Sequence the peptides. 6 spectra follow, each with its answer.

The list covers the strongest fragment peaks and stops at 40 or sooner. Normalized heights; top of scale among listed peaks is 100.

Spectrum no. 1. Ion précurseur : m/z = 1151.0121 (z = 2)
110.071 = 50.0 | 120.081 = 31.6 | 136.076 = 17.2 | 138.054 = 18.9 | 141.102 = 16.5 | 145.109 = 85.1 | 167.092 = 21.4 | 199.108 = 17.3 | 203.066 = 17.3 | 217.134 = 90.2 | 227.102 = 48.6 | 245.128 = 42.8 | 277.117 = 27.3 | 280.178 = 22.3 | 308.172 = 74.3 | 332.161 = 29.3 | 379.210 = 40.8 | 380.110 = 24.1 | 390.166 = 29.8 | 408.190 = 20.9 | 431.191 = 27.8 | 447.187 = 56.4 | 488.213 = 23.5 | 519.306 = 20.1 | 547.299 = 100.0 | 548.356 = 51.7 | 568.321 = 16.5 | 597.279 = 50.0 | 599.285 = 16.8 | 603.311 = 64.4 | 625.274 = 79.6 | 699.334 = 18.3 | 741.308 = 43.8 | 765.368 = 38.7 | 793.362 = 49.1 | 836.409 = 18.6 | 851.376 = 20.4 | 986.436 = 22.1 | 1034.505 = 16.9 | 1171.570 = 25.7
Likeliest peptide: [+144.1021]-YAPAPFGEGHPEYPFSDEF (highly likely, 90%)
Peak labels: 547.299 (b4); 145.109 (intact tag); 625.274 (internal PFGEGH); 308.172 (b1); 447.187 (internal PFSD); 110.071 (imm. H); 741.308 (y6); 379.210 (b2); 120.081 (imm. F); 390.166 (internal PEY); 332.161 (internal PFS); 431.191 (internal PFGE); 277.117 (y2-H2O); 1171.570 (b10); 488.213 (internal PFGEG); 280.178 (a1); 408.190 (internal YPF); 519.306 (a4); 699.334 (b12^2+); 136.076 (imm. Y); 1034.505 (b9); 599.285 (internal PAPFGE)

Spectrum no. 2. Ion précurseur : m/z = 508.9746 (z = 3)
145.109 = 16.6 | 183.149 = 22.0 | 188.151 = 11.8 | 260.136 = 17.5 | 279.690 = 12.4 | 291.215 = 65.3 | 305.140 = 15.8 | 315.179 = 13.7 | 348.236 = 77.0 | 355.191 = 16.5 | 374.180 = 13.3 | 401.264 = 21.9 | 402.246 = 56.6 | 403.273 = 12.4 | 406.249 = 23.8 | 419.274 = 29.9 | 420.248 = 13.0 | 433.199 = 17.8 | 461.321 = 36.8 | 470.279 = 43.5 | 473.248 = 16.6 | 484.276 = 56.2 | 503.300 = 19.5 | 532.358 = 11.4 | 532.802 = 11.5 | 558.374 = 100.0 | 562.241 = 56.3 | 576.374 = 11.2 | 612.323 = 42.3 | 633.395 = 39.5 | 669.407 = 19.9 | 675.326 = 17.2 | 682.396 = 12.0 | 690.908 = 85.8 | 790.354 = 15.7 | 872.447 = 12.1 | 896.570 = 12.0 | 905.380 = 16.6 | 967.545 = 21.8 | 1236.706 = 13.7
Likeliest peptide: [+144.1021]-DNVRPLQPLGK[+144.1021] (almost certain, 99%)
Peak labels: 558.374 (y4); 348.236 (y2); 291.215 (y1); 484.276 (b7^2+); 612.323 (b4-NH3); 633.395 (y10^2+); 461.321 (y3); 967.545 (b7); 669.407 (y5-NH3); 503.300 (precursor-NH3^3+); 260.136 (b1); 473.248 (b3); 145.109 (intact tag); 355.191 (b5-NH3^2+); 315.179 (b4^2+); 374.180 (b2); 420.248 (b6^2+); 279.690 (y4^2+); 896.570 (y7); 532.802 (b8^2+); 576.374 (y9^2+)

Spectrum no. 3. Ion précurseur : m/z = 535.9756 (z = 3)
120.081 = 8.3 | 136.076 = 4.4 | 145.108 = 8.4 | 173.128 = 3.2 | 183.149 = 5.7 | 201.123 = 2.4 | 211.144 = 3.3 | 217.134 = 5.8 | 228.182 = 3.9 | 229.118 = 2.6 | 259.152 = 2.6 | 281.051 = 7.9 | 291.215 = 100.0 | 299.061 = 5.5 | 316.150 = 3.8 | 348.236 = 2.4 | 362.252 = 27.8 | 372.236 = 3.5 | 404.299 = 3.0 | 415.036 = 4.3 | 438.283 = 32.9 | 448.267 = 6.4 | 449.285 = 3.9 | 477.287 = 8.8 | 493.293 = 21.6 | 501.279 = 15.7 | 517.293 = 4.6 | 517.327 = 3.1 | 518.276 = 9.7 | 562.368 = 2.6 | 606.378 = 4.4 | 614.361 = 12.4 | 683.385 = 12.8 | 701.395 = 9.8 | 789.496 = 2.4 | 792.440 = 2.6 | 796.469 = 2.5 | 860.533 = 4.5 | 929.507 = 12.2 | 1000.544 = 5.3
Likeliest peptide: [+144.1021]-NLEISIDALMAK[+144.1021] (almost certain, 99%)
Peak labels: 291.215 (y1); 362.252 (y2); 493.293 (y3); 501.279 (b3); 683.385 (b5-H2O); 614.361 (b4); 929.507 (b7); 701.395 (b5); 145.108 (intact tag); 1000.544 (b8); 606.378 (y4); 316.150 (internal SID); 372.236 (b2); 173.128 (internal IS-CO); 792.440 (y6); 259.152 (b1); 229.118 (internal ID); 796.469 (b6-H2O); 201.123 (internal IS)

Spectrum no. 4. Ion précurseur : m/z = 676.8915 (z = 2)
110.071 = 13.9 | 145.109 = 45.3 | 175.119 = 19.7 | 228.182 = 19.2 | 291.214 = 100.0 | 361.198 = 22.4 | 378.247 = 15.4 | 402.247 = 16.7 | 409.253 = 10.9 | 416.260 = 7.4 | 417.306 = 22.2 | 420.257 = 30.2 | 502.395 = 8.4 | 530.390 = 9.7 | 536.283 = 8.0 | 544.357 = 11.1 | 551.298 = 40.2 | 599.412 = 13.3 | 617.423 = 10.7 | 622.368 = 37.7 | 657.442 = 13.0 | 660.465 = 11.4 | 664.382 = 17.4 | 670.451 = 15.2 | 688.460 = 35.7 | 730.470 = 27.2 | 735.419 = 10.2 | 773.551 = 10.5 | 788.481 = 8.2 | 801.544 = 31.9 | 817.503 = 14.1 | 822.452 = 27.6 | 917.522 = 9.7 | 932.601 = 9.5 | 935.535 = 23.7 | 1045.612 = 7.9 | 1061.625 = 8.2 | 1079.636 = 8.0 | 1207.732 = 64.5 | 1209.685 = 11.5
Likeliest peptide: [+144.1021]-YLDK[+144.1021]ELAGR (highly likely, 90%)
Peak labels: 145.109 (intact tag); 175.119 (y1); 817.503 (y6); 409.253 (y6^2+); 536.283 (b3); 1045.612 (y8); 416.260 (y4)

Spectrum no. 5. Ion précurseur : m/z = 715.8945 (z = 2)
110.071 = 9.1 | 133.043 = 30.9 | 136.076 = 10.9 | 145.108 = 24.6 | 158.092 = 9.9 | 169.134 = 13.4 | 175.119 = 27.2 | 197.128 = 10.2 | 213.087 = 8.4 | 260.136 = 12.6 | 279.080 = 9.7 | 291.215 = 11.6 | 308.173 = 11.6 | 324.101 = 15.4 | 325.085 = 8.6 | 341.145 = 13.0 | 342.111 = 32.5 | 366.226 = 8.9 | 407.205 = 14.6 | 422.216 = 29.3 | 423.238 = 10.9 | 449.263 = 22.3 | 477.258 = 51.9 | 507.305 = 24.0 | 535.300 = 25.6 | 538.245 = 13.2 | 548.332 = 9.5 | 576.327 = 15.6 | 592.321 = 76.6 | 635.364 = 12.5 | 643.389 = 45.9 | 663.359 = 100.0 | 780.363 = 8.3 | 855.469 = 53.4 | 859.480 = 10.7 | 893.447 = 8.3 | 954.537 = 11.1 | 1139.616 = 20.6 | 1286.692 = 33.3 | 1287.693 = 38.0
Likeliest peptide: [+144.1021]-FGQVPDQLGGLR (highly likely, 90%)
Peak labels: 855.469 (y8); 477.258 (b3); 643.389 (y6); 175.119 (y1); 145.108 (intact tag); 449.263 (a3); 1139.616 (y11); 576.327 (b4); 341.145 (internal PDQ); 954.537 (y9); 158.092 (y1-NH3); 548.332 (a4)

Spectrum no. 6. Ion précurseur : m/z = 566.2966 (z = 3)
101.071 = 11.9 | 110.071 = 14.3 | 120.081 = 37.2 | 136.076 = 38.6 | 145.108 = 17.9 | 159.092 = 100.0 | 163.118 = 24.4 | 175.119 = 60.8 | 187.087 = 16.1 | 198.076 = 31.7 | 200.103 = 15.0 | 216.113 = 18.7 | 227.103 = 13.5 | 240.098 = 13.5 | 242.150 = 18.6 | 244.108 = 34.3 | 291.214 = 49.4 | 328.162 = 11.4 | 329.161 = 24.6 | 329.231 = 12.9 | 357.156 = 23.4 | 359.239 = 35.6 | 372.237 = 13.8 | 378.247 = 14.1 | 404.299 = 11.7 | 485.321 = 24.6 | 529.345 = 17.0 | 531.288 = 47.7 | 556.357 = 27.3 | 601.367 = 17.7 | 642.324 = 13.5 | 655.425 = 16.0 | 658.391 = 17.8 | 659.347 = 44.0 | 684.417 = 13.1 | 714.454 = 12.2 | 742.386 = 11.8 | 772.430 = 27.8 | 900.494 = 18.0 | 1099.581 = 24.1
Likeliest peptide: [+42.0106]-AGWIQAQQLQGDALR (almost certain, 99%)
Peak labels: 159.092 (imm. W); 175.119 (y1); 531.288 (y5); 659.347 (y6); 359.239 (y3); 244.108 (internal GW); 772.430 (y7); 329.161 (a3); 1099.581 (y10); 357.156 (b3); 216.113 (internal GW-CO); 242.150 (internal IQ); 900.494 (y8); 200.103 (internal QA); 642.324 (y6-NH3); 101.071 (imm. Q); 328.162 (internal QAQ)

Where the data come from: Material from Mus musculus was analysed. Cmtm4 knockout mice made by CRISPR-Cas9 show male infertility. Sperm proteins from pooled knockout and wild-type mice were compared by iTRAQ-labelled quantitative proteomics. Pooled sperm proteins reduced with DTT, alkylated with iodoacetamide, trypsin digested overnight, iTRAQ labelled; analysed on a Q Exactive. Sample details: material: sperm; itraq mix: Cmtm4 knockout and wild type. The digesting enzyme was trypsin. Spectrometer: Q Exactive.